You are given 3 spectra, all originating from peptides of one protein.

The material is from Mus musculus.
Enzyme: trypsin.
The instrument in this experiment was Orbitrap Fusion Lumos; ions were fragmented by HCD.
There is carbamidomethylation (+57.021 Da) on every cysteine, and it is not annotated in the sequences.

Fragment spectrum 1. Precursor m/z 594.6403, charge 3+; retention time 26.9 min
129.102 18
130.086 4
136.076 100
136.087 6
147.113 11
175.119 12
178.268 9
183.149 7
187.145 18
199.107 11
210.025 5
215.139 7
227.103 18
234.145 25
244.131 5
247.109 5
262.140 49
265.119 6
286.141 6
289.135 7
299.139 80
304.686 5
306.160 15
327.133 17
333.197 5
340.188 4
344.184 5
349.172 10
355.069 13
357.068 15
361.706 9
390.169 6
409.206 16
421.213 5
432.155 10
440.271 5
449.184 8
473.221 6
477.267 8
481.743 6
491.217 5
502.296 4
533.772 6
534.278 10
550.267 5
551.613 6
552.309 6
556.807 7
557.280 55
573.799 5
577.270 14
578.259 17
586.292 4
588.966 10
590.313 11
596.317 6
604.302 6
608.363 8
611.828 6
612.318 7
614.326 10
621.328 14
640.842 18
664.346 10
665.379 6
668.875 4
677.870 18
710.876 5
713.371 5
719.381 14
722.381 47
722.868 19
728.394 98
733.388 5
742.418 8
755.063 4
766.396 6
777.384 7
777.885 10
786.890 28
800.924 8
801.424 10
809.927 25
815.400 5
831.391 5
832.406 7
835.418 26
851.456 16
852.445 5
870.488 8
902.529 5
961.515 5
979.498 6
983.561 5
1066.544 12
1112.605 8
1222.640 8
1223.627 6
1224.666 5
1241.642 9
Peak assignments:
147.11	y(1) +K
234.15	y(2) +S
349.17	y(3) +D
477.27	y(4) +K
614.33	y(5) +H
742.42	y(6) +K
983.56	y(8) +IQ
1112.61	y(9) +E
556.81	y(9)^2+
1241.64	y(10) +E
621.33	y(10)^2+
677.87	y(11)^2+ +L
728.39	y(12)^2+ +T
809.93	y(13)^2+ +Y
327.13	b(2) +YY
129.10	y(1)-H2O
130.09	y(1)-NH3
596.32	y(5)-H2O
1223.63	y(10)-H2O
612.32	y(10)-H2O^2+
800.92	y(13)-H2O^2+
299.14	a(2)
588.97	p-NH3^3+
187.15	int(TL-CO)
215.14	int(TL)
244.13	int(KD)
247.11	int(YT-H2O)
265.12	int(YT)
344.18	int(TLE)
473.22	int(TLEE)
136.08	imm Y
801.42	y(13)-H2O^2+ iso1
Top candidate: YYTLEEIQKHKDSK (99%)
Likely also present: LPEYTLSQEGGPAHKR/3 at m/z 594.97, with y(1) 175.12, b(3) 340.19, y(3) 440.27, b(5) 604.30, y(5) 608.36, y(10) 1066.54

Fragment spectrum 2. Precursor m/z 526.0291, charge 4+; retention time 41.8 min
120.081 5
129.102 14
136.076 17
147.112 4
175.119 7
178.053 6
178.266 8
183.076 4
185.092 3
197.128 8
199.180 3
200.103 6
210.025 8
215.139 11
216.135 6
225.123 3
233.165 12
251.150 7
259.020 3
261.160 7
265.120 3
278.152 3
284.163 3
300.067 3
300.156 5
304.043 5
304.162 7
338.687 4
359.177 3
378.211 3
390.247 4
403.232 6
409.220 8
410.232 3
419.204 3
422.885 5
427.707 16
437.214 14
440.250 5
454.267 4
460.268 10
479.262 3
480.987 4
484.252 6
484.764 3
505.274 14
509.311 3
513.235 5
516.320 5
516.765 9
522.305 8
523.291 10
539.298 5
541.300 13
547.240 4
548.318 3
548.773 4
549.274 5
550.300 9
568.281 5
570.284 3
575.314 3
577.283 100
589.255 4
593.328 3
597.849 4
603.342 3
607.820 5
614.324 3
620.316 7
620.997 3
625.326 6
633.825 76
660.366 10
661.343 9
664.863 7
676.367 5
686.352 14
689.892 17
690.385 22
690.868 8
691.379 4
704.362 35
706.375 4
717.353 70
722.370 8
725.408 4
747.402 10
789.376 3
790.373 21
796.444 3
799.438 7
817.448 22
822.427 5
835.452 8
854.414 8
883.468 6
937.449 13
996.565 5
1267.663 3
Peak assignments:
147.11	y(1) +K
390.25	y(3) +RS
505.27	y(4) +D
717.35	y(6) +PD
359.18	y(6)^2+
854.41	y(7) +H
427.71	y(7)^2+
484.25	y(8)^2+ +L
548.77	y(9)^2+ +E
577.28	y(10)^2+ +G
633.83	y(11)^2+ +I
422.89	y(11)^3+
822.43	y(14)^2+ +TYI
620.32	y(16)^3+ +SK
722.37	b(6)
835.45	b(7) +I
129.10	y(1)-H2O
216.14	y(2)-H2O
419.20	y(7)-NH3^2+
568.28	y(10)-H2O^2+
225.12	b(2)-H2O
440.25	b(4)-H2O
541.30	b(5)-H2O
704.36	b(6)-H2O
817.45	b(7)-H2O
409.22	b(7)-H2O^2+
215.14	a(2)
251.15	int(LH)
265.12	int(TY)
300.16	int(IGE)
437.21	int(GELH)
136.08	imm Y
549.27	y(9)^2+ iso1
Top candidate: ELSKTYIIGELHPDDRSK (99%)

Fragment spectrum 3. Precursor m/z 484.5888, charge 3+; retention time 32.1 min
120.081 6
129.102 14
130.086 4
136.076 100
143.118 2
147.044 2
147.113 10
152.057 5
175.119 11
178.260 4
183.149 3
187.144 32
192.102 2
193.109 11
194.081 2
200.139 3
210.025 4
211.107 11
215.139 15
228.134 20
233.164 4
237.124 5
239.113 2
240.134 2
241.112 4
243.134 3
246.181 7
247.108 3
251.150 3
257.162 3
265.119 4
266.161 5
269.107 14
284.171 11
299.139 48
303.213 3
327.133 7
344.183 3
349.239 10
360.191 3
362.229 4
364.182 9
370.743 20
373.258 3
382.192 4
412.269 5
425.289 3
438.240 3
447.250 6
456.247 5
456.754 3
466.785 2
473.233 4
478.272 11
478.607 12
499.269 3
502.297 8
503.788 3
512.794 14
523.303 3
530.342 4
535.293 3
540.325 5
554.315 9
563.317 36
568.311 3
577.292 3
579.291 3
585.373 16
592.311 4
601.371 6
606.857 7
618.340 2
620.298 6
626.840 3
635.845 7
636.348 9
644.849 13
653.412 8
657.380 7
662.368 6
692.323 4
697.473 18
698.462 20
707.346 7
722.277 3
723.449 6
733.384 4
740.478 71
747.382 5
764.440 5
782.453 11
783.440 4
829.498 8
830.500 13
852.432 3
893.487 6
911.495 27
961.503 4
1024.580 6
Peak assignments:
147.11	y(1) +K
284.17	y(2) +H
412.27	y(3) +K
540.33	y(4) +Q
653.41	y(5) +I
782.45	y(6) +E
911.50	y(7) +E
456.25	y(7)^2+
1024.58	y(8) +L
512.79	y(8)^2+
563.32	y(9)^2+ +T
644.85	y(10)^2+ +Y
327.13	b(2) +YY
129.10	y(1)-H2O
130.09	y(1)-NH3
266.16	y(2)-H2O
523.30	y(4)-NH3
764.44	y(6)-H2O
893.49	y(7)-H2O
447.25	y(7)-H2O^2+
503.79	y(8)-H2O^2+
554.32	y(9)-H2O^2+
635.85	y(10)-H2O^2+
299.14	a(2)
344.18	int(TLE)
136.08	imm Y
636.35	y(10)-H2O^2+ iso1
Top candidate: YYTLEEIQKHK (99%)

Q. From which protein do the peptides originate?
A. Cytochrome b5 (Cyb5a, P56395).

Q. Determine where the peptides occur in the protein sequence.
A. YYTLEEIQKHK (11-21), YYTLEEIQKHKDSK (11-24), ELSKTYIIGELHPDDRSK (74-91).

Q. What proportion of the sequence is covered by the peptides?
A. Coverage = 32/134 residues = 24%.